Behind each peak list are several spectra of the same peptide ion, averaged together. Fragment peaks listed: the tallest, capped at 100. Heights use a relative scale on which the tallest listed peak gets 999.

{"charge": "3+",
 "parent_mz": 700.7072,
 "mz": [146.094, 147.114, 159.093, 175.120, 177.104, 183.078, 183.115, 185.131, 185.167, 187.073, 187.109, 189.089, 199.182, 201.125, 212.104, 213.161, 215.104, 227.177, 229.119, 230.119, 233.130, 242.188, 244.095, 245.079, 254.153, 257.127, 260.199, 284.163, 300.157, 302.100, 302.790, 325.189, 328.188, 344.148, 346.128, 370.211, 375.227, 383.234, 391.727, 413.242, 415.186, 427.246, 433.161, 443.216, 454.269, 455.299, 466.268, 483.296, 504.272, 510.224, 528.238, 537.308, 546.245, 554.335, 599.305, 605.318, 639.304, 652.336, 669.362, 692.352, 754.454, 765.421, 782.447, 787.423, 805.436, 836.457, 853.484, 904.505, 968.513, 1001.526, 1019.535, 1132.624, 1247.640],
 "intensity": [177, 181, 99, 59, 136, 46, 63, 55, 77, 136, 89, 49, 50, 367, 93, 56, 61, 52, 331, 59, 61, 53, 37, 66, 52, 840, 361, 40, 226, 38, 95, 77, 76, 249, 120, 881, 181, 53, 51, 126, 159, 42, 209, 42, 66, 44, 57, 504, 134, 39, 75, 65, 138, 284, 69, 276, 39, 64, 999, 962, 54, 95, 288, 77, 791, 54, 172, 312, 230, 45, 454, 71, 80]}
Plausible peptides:
  (cam)-AQLLADLADLDVLSTEDLK, 99%
Chemical formula: C91H154N22O34
Theoretical neutral mass: 2099.0998 Da
From protein: Acetyl-coenzyme A carboxylase carboxyl transferase subunit alpha (accA, P0ABD5)
Species: Escherichia coli
Matched peaks: 147.114 (y1) | 183.115 (int LS-H2O) | 185.131 (int LA) | 185.167 (int VL-CO) | 187.073 (int AD) | 187.109 (int DV-CO) | 189.089 (int ST) | 199.182 (int LL-CO) | 201.125 (int LS) | 213.161 (int VL) | 215.104 (int DV) | 227.177 (int LL) | 229.119 (int DL) | 230.119 (int DL isotope) | 242.188 (y2-H2O) | 245.079 (int ED) | 257.127 (b2) | 260.199 (y2) | 300.157 (int LAD) | 328.188 (int LDV) | 344.148 (int DLD) | 346.128 (int TED) | 370.211 (b3) | 375.227 (y3) | 413.242 (int LLAD) | 415.186 (int DLAD) | 433.161 (int STED) | 443.216 (int DLDV) | 455.299 (a4) | 466.268 (b4-NH3) | 483.296 (b4) | 504.272 (y4) | 537.308 (b5-NH3) | 554.335 (b5) | 605.318 (y5) | 652.336 (b6-NH3) | 669.362 (b6) | 692.352 (y6) | 754.454 (a7) | 765.421 (b7-NH3) | 782.447 (b7) | 787.423 (y7-H2O) | 805.436 (y7) | 836.457 (b8-NH3) | 853.484 (b8) | 904.505 (y8) | 968.513 (b9) | 1001.526 (y9-H2O) | 1019.535 (y9) | 1132.624 (y10) | 1247.640 (y11)

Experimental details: The sample was sourced from Escherichia coli. Fragmentation = HCD.